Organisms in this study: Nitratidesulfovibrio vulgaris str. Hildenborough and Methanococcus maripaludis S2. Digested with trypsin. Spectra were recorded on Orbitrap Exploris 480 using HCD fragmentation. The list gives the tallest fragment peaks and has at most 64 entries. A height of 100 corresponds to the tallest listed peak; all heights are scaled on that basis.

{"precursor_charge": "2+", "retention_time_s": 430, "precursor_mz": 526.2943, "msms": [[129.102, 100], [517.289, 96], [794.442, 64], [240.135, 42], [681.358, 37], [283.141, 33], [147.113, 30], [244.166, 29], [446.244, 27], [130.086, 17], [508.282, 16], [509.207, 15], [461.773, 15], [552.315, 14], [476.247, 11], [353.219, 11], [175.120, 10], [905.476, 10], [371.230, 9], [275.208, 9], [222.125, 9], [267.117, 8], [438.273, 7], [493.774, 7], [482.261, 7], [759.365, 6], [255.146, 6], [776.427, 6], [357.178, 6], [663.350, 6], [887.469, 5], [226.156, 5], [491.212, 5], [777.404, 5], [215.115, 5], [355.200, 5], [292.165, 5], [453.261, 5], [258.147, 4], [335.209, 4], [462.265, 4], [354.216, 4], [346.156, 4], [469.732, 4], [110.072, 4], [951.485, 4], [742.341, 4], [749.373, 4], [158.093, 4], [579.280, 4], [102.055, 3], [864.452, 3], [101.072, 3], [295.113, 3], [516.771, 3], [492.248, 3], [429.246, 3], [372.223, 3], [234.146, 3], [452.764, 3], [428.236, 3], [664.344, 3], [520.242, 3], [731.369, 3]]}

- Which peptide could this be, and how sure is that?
  EKIENYKK
How sure: very strong, 99%

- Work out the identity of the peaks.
  y1-H2O	129.10
prec-H2O^2	517.29
y6	794.44
b2-H2O	240.14
y5	681.36
y1	147.11
y1-NH3	130.09
y7^2	461.77
y4	552.32
b3-H2O	353.22
b7	905.48
b3	371.23
y2	275.21
y3	438.27
b4-H2O	482.26
b6-H2O	759.37
y6-H2O	776.43
internal-IEN	357.18
y5-H2O	663.35
b7-H2O	887.47
internal-YK	292.17
y7-NH3^2	453.26
b2	258.15
a1	102.06
y7-H2O^2	452.76
internal-IENY	520.24

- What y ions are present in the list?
  y1, y2, y3, y4, y5, y6 and y7.

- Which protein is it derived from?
  Phosphosulfolactate synthase (comA, Q6M0J7, Methanococcus maripaludis), residues 43 to 50.

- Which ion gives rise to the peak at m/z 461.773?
  The identity of the m/z 461.773 peak is y7^2: the last 7 residues (KIENYKK), charge 2+.

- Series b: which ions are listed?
  b2, b3 and b7.